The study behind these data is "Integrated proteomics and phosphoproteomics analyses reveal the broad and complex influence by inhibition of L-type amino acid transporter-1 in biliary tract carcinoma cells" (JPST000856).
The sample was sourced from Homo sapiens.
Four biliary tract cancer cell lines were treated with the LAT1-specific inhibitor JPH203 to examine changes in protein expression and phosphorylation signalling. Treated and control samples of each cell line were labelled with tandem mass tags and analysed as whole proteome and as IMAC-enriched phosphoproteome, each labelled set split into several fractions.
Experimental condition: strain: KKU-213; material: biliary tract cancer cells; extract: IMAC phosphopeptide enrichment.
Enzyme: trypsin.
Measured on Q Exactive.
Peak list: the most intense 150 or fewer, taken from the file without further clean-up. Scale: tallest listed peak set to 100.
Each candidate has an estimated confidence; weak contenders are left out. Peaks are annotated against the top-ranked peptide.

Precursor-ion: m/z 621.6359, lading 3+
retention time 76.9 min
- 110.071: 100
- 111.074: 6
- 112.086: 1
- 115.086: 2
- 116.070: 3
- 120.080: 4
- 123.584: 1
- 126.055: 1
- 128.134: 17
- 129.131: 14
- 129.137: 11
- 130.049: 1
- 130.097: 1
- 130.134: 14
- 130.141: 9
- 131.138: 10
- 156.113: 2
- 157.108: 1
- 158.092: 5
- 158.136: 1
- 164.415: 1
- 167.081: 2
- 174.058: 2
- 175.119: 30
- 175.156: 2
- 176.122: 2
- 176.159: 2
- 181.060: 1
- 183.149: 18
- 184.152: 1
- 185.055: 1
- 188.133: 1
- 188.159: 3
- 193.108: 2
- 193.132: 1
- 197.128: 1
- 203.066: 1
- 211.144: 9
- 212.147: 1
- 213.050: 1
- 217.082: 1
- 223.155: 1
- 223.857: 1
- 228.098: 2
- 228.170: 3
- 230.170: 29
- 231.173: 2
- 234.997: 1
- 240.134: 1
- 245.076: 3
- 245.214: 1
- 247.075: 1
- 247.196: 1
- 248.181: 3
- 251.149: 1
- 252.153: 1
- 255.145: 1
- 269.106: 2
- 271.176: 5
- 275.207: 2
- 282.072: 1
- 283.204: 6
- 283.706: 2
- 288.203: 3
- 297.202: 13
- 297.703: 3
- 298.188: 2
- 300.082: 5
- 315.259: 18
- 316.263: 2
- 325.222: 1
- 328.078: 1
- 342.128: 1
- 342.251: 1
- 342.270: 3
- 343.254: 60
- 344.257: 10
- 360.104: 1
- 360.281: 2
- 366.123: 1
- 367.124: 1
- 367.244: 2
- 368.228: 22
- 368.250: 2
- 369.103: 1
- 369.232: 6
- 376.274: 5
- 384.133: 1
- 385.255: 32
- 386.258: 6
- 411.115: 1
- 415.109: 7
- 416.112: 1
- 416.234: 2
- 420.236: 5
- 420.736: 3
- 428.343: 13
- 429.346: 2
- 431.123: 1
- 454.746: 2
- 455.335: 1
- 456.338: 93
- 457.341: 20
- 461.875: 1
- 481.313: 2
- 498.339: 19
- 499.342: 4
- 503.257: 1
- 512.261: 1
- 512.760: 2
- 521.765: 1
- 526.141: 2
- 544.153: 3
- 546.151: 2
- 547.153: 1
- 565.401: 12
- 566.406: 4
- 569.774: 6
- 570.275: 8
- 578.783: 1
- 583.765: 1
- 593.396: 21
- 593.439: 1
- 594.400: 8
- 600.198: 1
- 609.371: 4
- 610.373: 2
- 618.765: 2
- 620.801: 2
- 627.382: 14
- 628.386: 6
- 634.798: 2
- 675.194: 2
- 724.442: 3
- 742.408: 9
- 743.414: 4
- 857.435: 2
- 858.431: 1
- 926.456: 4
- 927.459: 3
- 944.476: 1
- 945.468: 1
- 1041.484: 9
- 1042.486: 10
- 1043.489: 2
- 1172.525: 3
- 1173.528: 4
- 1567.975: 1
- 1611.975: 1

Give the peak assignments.
110.071 → immonium H
111.074 → immonium H isotope
112.086 → immonium R-NH3
128.134 → tag reporter
129.131 → tag reporter
129.137 → tag reporter
130.134 → tag reporter
130.141 → tag reporter
131.138 → tag reporter
157.108 → y1-H2O
158.092 → y1-NH3
175.119 → y1
176.122 → y1 isotope
183.149 → internal IP-CO
184.152 → internal IP-CO isotope
193.132 → y3++
211.144 → internal IP
212.147 → internal IP isotope
217.082 → internal DE-CO
223.155 → internal LH-CO
230.170 → cleaved tag
231.173 → cleaved tag isotope
245.076 → internal DE
247.075 → internal MD
251.149 → internal LH
269.106 → internal HM
271.176 → y2-NH3
288.203 → y2
297.202 → b3++
297.703 → b3++ isotope
315.259 → a1
316.263 → a1 isotope
343.254 → b1
344.257 → b1 isotope
360.104 → internal DDE
367.244 → y3-H2O
368.228 → y3-NH3
369.232 → y3-NH3 isotope
384.133 → internal HMD
385.255 → y3
386.258 → y3 isotope
420.236 → b5++
420.736 → b5++ isotope
428.343 → a2
429.346 → a2 isotope
454.746 → b6-H3PO4++
456.338 → b2
457.341 → b2 isotope
481.313 → y4-NH3
498.339 → y4
499.342 → y4 isotope
512.261 → b7-H3PO4++
565.401 → a3
566.406 → a3 isotope
569.774 → b8-H3PO4++
570.275 → b8-H3PO4++ isotope
593.396 → b3
594.400 → b3 isotope
609.371 → y5-H2O
610.373 → y5-H2O isotope
618.765 → b8++
627.382 → y5
628.386 → y5 isotope
724.442 → b4
742.408 → y6
743.414 → y6 isotope
857.435 → y7
858.431 → y7 isotope
926.456 → y8-H3PO4
927.459 → y8-H3PO4 isotope
1041.484 → y9-H3PO4
1042.486 → y9-H3PO4 isotope
1043.489 → y9-H3PO4 2nd isotope
1172.525 → y10-H3PO4
1173.528 → y10-H3PO4 isotope

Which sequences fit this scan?
[TMT6plex]-LLHMDS[Phospho]DDEIPIR, probability 99%

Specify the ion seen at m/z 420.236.
The ion b5++ gives the peak at m/z 420.236; it corresponds to the first 5 residues (LLHMD), charge 2+.

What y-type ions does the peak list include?
y1, y2, y3, y4, y5, y6 and y7.